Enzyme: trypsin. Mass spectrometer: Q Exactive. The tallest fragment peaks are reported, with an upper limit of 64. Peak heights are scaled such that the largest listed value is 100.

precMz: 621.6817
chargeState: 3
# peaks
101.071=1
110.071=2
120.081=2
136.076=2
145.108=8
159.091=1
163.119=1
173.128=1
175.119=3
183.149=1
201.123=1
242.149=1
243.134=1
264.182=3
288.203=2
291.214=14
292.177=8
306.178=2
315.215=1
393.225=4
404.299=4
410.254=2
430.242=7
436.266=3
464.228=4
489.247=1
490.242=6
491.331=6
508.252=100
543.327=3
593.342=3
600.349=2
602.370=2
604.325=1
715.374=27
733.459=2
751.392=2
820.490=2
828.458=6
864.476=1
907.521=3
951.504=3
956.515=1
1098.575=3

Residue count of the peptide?
Residue count: 15.

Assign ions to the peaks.
291.214 y1 +K[+144.1021]
404.299 y2 +I
491.331 y3 +S
733.459 y5 +IE
820.490 y6 +S
907.521 y7 +S
315.215 b2 +[+144.1021]-GI
430.242 b3 +D
543.327 b4 +L
600.349 b5 +G
715.374 b6 +D
828.458 b7 +I
956.515 b8 +Q
101.071 immonium Q
145.108 cleaved tag

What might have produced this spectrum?
* [+144.1021]-GIDLGDIQSSIESIK[+144.1021] | very strong, 99%

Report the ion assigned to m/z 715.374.
m/z 715.374 = b6; the first 6 residues (GIDLGD), charge 1+.

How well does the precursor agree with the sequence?
The calculated m/z is 621.6820, so the error is -0.4 ppm.